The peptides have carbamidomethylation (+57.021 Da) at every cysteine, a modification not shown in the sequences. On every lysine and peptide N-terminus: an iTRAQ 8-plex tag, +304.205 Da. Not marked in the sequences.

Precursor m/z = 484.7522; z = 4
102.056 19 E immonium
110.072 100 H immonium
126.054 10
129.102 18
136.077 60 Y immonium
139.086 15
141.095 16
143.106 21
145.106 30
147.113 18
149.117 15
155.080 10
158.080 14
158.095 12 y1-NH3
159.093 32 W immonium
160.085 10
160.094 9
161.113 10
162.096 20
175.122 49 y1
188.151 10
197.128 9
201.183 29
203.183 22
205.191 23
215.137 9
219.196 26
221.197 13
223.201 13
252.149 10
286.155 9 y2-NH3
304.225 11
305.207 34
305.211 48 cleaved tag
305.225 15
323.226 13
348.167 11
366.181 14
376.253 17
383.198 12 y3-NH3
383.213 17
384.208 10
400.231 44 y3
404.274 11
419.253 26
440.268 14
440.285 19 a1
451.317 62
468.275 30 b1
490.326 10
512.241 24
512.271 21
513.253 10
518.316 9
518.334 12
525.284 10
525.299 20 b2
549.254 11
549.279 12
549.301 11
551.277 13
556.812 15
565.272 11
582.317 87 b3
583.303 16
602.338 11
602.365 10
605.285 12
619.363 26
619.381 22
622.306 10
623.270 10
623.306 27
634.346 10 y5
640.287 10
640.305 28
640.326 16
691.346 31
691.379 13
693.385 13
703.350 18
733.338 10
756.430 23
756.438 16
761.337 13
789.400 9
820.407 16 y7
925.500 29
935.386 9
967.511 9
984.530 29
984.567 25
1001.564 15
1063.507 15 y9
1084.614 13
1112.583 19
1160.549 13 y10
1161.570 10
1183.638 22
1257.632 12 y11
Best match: YGGPPPGWEGPHPQR
Confidence in the match: strong
Runners-up: none found
PTMs: only the fixed ones
Theoretical neutral mass: 1934.9694 Da
Share of listed intensity explained: 31%
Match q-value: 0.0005
Observed mass: 1934.980 Da
Order not fixed by the main ion series: G7-W8, E9-G10, P11-H12, P13-Q14

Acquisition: Sample source (organism): Felis catus. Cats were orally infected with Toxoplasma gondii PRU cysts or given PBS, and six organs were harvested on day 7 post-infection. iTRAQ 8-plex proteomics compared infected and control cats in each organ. Recorded for this sample: time: 7 days post-infection. Digestion protease: trypsin. The peptides were measured on TripleTOF 5600.